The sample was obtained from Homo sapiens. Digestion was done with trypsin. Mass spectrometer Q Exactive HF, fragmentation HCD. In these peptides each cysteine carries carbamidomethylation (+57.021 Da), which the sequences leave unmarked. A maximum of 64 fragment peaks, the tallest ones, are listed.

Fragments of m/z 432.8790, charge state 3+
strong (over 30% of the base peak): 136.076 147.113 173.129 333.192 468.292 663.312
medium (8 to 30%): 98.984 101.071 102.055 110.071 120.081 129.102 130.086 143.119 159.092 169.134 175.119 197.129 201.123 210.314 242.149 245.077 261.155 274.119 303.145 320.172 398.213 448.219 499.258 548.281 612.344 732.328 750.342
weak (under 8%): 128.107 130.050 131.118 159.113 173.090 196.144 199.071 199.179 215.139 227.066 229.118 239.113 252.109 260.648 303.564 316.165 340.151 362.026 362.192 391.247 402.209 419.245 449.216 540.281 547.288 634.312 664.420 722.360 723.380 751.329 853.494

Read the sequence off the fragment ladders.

The neutral mass of the precursor (m/z 432.8790, 3+) is 1295.615 Da.

y ladder (C-terminus first), start = water + proton (19.018):
y1 147.113: +128.095 = K
y2 333.192: +186.079 = W
y3 448.219: +115.027 = D
y4 547.288: +99.069 = V
MH+ - last y ion: 749.33 = unidentified residues

b series, N-terminal end first, starting from the mass of a proton (1.007):
b2 320.172: +319.165 = a gap (could be R + Y, in either order)
b3 419.245: +99.073 = V
b4 548.281: +129.036 = E
b5 663.312: +115.031 = D
b6 750.342: +87.030 = S

Partial sequence: [319.165]VEDSVDWK.

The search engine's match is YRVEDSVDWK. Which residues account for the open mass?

319.165 Da is YR, whose residues add up to 319.164.
Calculated mass 1295.615 Da; observed 1295.615 Da.

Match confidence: 0.99
Peak identities: {"102.055": "imm(E)", "129.102": "y1-H2O", "130.086": "y1-NH3", "136.076": "imm(Y)", "147.113": "y1", "159.092": "imm(W)", "201.123": "int VE-CO", "227.066": "int ED-H2O", "229.118": "int VE", "245.077": "int ED", "303.145": "b2-NH3", "316.165": "y2-NH3", "320.172": "b2", "333.192": "y2", "391.247": "a3", "419.245": "b3", "448.219": "y3", "547.288": "y4", "548.281": "b4", "663.312": "b5", "732.328": "b6-H2O", "750.342": "b6"}